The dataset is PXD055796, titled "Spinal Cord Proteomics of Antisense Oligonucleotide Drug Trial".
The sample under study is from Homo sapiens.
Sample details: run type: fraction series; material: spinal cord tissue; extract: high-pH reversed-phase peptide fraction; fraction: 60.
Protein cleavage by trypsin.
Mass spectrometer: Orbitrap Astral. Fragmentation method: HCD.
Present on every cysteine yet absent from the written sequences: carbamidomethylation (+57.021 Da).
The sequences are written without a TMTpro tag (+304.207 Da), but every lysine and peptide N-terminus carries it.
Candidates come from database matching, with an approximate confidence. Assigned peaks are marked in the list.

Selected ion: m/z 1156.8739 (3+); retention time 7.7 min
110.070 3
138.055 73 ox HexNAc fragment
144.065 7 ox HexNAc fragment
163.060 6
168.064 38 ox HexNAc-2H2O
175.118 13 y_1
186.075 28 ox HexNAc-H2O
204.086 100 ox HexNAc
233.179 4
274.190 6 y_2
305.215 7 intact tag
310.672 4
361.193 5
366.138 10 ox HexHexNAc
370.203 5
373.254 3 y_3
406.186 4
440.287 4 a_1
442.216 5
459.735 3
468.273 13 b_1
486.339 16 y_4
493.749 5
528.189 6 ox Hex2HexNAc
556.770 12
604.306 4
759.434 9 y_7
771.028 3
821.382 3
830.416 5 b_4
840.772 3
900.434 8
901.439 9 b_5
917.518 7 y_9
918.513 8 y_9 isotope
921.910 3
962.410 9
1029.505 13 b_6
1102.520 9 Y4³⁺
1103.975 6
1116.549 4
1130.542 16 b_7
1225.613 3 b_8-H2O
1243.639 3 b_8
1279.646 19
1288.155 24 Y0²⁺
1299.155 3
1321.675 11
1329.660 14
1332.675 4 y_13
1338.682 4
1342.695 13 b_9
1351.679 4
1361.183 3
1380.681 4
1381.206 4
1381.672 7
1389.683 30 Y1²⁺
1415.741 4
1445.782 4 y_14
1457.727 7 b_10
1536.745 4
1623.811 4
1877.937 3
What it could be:
- YTCTAQTIVDN(HexNAc2Hex3)SSASADLVVR as its M+1 isotope (good)
Elemental formula: C136[13C]7H236N30[15N]2O64S
Intensity explained: 72%
Cleavages seen: 14 of 20
Organism: Homo sapiens
Precursor neutral mass: 3467.600 Da (M+1 peak)
Order not fixed by the main ion series: T2-T4, N11-S12, S13-A14, S15-D17